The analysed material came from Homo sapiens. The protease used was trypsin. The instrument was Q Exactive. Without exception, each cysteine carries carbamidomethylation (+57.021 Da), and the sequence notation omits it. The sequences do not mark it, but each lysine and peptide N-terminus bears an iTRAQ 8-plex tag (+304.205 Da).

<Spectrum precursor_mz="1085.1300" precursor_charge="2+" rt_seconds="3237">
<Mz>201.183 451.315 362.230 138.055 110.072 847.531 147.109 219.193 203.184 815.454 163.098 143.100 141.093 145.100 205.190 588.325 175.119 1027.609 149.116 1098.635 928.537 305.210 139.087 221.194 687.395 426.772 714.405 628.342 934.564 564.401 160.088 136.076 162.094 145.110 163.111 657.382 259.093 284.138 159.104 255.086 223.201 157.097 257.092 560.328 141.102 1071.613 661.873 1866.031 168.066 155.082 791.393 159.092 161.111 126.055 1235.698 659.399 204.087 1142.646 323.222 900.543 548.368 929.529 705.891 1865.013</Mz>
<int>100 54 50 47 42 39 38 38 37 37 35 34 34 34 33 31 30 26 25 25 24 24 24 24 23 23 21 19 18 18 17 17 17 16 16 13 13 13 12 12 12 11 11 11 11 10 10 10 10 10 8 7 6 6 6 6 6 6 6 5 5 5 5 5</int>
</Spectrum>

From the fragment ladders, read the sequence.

Precursor at m/z 1085.1300 and 2+, hence neutral mass 2168.245 Da.

Take water plus a proton (19.018) as the start and read the y series from the C-terminus:
y1 451.315: +432.297 = K(+304.21)
y2 564.401: +113.086 = L/I
y4 847.531: +283.130 = possibly P + W (order not shown)
y5 934.564: +87.033 = S
y6 1071.613: +137.049 = H
y7 1142.646: +71.033 = A
Step from the last y ion to MH+: 1026.61 = a gap of unknown composition

The b ions, taken from the N-terminus, build up from a proton (1.007):
b1 362.230: +361.223 = G with the terminal +304.21
b3 588.325: +226.095 = possibly E + P (order not shown)
b4 687.395: +99.070 = V
b5 815.454: +128.059 = Q
b6 928.537: +113.083 = L/I
b7 1027.609: +99.072 = V
b8 1098.635: +71.026 = A
b9 1235.698: +137.063 = H

Reading, N- to C-terminus: G<226.095>VQLVAHS<283.130>LK (unresolved stretches are given as masses). L is written for L/I.

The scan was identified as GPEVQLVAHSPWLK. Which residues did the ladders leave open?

226.095 = PE (calculated 226.095)
283.130 = PW (calculated 283.132)
The whole peptide comes to 2168.257 Da, against 2168.245 measured.

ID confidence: 99%
Ions assigned: imm H (110.072), imm W (159.092), whole tag (305.210), b1 (362.230), y1 (451.315), a3 (560.328), y2 (564.401), b3 (588.325), a4 (659.399), b10 2+ (661.873), b4 (687.395), b5 (815.454), y4 (847.531), a6 (900.543), b6 (928.537), y5 (934.564), b7 (1027.609), y6 (1071.613), b8 (1098.635), y7 (1142.646), b9 (1235.698)